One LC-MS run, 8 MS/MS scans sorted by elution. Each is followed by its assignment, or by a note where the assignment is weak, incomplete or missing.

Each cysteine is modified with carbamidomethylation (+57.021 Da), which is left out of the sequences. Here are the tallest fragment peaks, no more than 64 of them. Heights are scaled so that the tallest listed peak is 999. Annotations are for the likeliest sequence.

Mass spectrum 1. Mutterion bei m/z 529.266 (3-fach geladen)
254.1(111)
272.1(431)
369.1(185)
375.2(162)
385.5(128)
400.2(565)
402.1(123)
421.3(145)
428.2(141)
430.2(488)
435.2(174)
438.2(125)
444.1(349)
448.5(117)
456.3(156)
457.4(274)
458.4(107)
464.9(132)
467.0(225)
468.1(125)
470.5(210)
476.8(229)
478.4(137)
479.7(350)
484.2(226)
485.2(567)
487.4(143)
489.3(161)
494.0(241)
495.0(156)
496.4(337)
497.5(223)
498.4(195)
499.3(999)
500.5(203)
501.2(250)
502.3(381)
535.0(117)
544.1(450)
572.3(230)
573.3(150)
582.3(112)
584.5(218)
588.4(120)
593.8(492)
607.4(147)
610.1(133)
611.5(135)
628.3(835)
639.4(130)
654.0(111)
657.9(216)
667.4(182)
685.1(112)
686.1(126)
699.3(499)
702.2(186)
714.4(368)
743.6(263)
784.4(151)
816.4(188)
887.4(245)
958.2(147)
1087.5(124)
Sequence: unassigned

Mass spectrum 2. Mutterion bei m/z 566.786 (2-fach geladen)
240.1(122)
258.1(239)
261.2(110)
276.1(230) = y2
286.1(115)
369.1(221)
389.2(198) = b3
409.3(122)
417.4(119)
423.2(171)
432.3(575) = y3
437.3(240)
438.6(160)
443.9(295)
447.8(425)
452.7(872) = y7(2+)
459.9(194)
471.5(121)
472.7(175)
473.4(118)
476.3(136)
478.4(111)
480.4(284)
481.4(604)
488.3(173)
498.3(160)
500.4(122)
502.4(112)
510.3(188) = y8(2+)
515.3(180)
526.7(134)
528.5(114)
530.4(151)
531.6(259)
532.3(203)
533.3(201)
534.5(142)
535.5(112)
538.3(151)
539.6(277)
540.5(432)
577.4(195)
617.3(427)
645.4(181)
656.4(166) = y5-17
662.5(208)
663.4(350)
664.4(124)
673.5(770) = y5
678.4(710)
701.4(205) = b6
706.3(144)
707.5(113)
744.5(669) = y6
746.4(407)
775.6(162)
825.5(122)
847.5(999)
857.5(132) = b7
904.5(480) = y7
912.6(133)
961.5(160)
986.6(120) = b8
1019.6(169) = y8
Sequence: LDCAQLK[+27.9949]EK
Chance of being right: 0.90
Mods: formylation on K7

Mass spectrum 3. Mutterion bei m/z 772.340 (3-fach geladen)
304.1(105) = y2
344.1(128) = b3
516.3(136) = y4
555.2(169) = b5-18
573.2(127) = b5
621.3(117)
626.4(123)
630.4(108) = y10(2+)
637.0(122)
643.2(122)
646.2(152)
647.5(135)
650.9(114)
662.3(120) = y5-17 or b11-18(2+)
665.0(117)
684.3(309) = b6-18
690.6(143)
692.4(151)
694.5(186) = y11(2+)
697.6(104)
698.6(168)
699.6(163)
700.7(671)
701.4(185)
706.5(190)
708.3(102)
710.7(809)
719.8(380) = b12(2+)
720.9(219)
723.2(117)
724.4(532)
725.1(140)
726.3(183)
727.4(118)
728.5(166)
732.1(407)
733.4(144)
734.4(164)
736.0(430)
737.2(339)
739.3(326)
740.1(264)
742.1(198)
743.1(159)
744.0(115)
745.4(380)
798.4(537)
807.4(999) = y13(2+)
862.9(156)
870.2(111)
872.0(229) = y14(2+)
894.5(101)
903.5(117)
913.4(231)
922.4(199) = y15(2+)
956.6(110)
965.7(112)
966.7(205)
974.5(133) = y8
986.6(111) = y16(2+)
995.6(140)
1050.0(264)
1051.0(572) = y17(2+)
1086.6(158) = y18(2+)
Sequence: [+27.9949]-DAEQTEPEQREPTPYPDER
Chance of being right: 0.85
Other possibilities: something unlisted [0.15]
Mods: formylation on the N-terminus

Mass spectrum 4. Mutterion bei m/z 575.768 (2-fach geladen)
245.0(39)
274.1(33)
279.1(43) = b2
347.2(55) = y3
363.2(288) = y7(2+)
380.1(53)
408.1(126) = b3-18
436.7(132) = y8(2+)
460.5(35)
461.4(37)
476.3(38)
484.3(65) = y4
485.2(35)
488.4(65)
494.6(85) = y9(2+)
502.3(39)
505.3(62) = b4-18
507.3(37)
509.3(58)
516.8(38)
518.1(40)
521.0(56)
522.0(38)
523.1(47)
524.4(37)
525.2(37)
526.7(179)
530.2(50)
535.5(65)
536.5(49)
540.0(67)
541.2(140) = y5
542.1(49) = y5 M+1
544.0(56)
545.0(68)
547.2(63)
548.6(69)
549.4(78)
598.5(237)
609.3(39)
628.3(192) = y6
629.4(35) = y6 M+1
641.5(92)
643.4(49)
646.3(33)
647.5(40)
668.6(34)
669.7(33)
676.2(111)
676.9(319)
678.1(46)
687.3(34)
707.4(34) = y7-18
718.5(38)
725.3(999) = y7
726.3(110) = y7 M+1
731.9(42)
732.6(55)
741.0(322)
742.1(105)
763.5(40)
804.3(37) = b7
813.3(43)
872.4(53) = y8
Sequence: YS[+27.9949]FPSGHATR
Chance of being right: 0.55
Other possibilities: [+27.9949]-YSFPSGHATR [0.35]

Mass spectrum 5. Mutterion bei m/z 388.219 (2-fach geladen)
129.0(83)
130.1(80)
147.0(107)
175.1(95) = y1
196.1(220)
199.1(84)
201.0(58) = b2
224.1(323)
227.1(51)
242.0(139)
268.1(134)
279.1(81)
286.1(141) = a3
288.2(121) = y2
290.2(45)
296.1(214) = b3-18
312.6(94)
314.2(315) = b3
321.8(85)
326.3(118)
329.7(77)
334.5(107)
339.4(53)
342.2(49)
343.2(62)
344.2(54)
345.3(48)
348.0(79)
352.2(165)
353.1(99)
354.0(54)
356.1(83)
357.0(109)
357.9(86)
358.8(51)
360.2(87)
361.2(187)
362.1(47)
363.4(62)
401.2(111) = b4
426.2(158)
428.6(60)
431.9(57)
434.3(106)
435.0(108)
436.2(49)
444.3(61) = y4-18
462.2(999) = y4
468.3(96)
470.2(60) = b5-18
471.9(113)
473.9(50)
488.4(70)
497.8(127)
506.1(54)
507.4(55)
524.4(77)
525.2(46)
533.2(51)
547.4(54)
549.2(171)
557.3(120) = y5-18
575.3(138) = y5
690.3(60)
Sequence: [+27.9949]-ATLSSIR
Chance of being right: 0.75
Other possibilities: AT[+27.9949]LSSIR [0.10]; something unlisted [0.15]

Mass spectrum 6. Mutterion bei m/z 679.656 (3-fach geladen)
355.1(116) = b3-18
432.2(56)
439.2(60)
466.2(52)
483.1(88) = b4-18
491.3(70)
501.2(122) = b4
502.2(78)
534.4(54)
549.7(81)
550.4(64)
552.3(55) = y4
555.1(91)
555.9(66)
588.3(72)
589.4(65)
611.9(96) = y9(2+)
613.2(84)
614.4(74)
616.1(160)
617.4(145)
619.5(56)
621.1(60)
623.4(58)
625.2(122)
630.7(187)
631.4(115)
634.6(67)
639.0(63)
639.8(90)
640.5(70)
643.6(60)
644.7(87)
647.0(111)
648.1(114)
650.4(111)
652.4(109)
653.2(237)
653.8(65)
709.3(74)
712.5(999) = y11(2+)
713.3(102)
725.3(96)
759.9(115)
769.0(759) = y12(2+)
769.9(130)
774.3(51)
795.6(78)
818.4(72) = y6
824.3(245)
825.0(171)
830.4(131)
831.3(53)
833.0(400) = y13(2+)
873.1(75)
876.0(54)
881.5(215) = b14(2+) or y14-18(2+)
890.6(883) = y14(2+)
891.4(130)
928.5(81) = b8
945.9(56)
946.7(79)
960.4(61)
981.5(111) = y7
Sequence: [+27.9949]-TQDQISNIKYHEEFEK
Chance of being right: 0.60
Other possibilities: T[+27.9949]QDQISNIKYHEEFEK [0.25]; something unlisted [0.15]

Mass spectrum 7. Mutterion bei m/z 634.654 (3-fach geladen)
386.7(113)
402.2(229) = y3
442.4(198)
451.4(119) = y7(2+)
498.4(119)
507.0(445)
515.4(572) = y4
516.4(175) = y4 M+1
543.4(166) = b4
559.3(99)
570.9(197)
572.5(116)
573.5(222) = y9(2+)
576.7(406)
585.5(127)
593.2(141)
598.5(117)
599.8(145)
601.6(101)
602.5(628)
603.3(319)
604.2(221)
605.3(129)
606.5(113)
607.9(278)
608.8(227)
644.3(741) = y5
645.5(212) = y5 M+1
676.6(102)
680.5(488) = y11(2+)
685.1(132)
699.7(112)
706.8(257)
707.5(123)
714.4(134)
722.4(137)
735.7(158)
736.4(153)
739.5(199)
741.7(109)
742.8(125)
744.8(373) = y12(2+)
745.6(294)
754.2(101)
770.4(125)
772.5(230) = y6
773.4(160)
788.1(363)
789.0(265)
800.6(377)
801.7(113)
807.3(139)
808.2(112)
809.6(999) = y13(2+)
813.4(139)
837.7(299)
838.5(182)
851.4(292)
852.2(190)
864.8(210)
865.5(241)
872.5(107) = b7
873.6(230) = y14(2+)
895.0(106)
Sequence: K[+27.9949]QEELTDEEKEIINR
Chance of being right: 0.50
Other possibilities: [+27.9949]-KQEELTDEEKEIINR [0.35]

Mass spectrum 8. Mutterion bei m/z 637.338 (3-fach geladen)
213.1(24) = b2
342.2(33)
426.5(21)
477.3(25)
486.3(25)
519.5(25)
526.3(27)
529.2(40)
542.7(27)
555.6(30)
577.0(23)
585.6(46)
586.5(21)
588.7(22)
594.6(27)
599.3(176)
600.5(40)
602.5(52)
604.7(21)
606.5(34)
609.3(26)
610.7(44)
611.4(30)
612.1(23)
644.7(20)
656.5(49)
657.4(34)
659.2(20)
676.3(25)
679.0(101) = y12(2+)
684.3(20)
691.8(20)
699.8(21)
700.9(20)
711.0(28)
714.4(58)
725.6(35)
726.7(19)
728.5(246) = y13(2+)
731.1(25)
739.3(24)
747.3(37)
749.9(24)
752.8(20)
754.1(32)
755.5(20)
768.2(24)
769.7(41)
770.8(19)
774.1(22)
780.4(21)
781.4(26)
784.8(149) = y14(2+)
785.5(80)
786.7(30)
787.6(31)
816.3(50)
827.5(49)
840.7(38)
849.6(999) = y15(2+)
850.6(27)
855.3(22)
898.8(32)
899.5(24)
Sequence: IVEIVDAITTTAQS[+27.9949]HQR
Chance of being right: 0.40
Other possibilities: IVEIVDAIT[+27.9949]TTAQSHQR [0.15]; IVEIVDAITT[+27.9949]TAQSHQR [0.15]; IVEIVDAITTT[+27.9949]AQSHQR [0.10]; something unlisted [0.20]

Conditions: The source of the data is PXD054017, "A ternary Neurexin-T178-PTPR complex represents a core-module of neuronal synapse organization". Organisms in this study: Mus musculus and Rattus norvegicus. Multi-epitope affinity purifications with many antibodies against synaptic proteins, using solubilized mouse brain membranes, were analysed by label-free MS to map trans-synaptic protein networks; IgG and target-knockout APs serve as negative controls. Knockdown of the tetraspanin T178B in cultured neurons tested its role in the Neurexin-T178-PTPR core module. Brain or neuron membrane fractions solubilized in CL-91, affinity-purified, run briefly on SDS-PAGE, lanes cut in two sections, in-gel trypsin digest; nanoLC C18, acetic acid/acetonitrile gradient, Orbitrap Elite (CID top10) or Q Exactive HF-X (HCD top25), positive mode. Proteolysis was carried out with trypsin. Fragments were measured at unit resolution, so match them within 0.5 m/z.